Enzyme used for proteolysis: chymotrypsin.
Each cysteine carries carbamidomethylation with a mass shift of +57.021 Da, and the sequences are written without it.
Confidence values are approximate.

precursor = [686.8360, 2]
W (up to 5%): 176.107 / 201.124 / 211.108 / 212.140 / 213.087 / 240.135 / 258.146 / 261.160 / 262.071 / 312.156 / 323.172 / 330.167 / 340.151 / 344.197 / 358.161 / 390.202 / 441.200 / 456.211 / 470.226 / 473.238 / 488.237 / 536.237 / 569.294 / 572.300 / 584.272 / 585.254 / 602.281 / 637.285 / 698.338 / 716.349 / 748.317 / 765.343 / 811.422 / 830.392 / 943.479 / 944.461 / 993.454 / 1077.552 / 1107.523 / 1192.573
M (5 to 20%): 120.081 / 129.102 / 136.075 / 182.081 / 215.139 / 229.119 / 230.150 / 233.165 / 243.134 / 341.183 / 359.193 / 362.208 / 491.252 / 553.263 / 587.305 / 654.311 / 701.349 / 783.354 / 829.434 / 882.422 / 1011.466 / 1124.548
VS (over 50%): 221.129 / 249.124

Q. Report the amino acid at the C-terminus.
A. Residue: tyrosine (Y).

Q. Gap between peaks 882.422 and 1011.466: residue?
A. Gap: 129.044 | Match: glutamate (E) | Residue mass: 129.043

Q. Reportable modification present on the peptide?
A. No.

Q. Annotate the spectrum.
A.
m/z 182.08: y1 +Y
m/z 553.26: y4 +KEN
m/z 654.31: y5 +T
m/z 783.35: y6 +E
m/z 882.42: y7 +V
m/z 1011.47: y8 +E
m/z 1124.55: y9 +L
m/z 249.12: b2 +TF
m/z 362.21: b3 +L
m/z 491.25: b4 +E
m/z 1077.55: b9
m/z 536.24: y4-17
m/z 637.29: y5-17
m/z 765.34: y6-18
m/z 993.45: y8-18
m/z 1107.52: y9-17
m/z 344.20: b3-18
m/z 473.24: b4-18
m/z 701.35: b6-18
m/z 221.13: a2
m/z 201.12: internal EV-28
m/z 211.11: internal EV-18
m/z 212.14: internal TK-18
m/z 215.14: internal LE-28
m/z 229.12: internal EV
m/z 230.15: internal TK
m/z 233.17: internal FL-28
m/z 240.14: internal KE-18
m/z 243.13: internal LE
m/z 258.15: internal KE
m/z 261.16: internal FL
m/z 312.16: internal VET-18
m/z 330.17: internal VET
m/z 340.15: internal EVE-18
m/z 341.18: internal ETK-18
m/z 358.16: internal EVE
m/z 359.19: internal ETK
m/z 390.20: internal FLE
m/z 488.24: internal ETKE
m/z 120.08: immonium F
m/z 136.08: immonium Y

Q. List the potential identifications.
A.
1) TFLEVETKENY | 99%